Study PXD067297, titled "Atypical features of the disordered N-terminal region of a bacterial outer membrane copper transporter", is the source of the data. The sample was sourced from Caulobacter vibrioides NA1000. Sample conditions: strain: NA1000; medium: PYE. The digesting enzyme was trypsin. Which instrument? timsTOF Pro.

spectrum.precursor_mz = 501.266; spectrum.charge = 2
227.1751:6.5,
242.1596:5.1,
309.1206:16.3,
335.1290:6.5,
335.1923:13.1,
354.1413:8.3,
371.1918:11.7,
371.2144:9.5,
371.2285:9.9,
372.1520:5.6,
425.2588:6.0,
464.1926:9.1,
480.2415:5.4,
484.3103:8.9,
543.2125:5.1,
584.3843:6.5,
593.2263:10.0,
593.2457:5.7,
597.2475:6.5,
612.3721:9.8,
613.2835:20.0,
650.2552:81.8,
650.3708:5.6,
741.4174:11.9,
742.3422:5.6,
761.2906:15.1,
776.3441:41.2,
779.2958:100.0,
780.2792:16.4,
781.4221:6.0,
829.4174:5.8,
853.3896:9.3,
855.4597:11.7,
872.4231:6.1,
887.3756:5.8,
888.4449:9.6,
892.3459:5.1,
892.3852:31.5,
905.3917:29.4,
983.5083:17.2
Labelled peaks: 888.4449 (y8) | 371.2285 (b3) | 484.3103 (b4) | 612.3721 (b5) | 741.4174 (b6) | 371.2144 (b6^2) | 855.4597 (b7) | 372.1520 (y4-H2O) | 742.3422 (y7-H2O)
Rank 1: LKELQENGA
Confidence: confident, 99%
Mods: none
Formula: C42H72N12O16
Explained intensity: 14%
Protein match: SapC surface layer protein (CCNA_00215, A0A0H3C4Q7)
Organism: Caulobacter vibrioides
Measured neutral mass: 1000.517 Da